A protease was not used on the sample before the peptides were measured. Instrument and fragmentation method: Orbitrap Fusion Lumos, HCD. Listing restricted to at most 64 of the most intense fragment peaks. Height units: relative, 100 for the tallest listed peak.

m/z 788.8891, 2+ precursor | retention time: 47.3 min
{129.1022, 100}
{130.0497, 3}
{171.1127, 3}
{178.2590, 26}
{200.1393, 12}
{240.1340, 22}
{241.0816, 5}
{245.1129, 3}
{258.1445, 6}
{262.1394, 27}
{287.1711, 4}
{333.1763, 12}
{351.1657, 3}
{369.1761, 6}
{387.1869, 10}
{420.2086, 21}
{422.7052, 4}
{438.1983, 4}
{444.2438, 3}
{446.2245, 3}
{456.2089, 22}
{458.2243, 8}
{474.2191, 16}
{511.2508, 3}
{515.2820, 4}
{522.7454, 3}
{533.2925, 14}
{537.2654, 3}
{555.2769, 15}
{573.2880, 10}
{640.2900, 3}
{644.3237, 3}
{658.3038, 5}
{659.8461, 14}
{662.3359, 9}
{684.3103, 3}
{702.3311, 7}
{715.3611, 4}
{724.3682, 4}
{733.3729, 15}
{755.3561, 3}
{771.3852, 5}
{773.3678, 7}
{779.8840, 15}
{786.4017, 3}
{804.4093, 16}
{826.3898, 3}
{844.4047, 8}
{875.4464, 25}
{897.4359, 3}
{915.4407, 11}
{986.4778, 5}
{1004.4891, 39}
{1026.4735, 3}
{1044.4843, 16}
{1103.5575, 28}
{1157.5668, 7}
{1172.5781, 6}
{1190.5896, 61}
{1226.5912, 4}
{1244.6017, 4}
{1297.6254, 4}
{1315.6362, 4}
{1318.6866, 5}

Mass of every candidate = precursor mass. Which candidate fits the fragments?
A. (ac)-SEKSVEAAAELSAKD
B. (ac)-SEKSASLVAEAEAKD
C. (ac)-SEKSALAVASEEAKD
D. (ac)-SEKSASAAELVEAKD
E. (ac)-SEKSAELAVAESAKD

The answer is (ac)-SEKSVEAAAELSAKD, option A.

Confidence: 99%
Peak annotations: 262.1394 y(2), 333.1763 y(3), 420.2086 y(4), 533.2925 y(5), 662.3359 y(6), 733.3729 y(7), 804.4093 y(8), 875.4464 y(9), 1004.4891 y(10), 1103.5575 y(11), 1190.5896 y(12), 1318.6866 y(13), 659.8461 y(13)²⁺, 724.3682 y(14)²⁺, 130.0497 b(1), 387.1869 b(3), 474.2191 b(4), 573.2880 b(5), 702.3311 b(6), 773.3678 b(7), 844.4047 b(8), 422.7052 b(8)²⁺, 915.4407 b(9), 458.2243 b(9)²⁺, 1044.4843 b(10), 522.7454 b(10)²⁺, 1157.5668 b(11), 1244.6017 b(12), 1315.6362 b(13), 245.1129 y(2)-NH3, 515.2820 y(5)-H2O, 644.3237 y(6)-H2O, 715.3611 y(7)-H2O, 786.4017 y(8)-H2O, 986.4778 y(10)-H2O, 1172.5781 y(12)-H2O, 241.0816 b(2)-H2O, 369.1761 b(3)-H2O, 456.2089 b(4)-H2O, 555.2769 b(5)-H2O, 755.3561 b(7)-H2O, 826.3898 b(8)-H2O, 897.4359 b(9)-H2O, 1026.4735 b(10)-H2O, 1226.5912 b(12)-H2O, 1297.6254 b(13)-H2O, 446.2245 a(4), 779.8840 parent-H2O²⁺, 200.1393 int AK, 240.1340 int EK-H2O, 258.1445 int EK, 287.1711 int SAK, 444.2438 int EKSV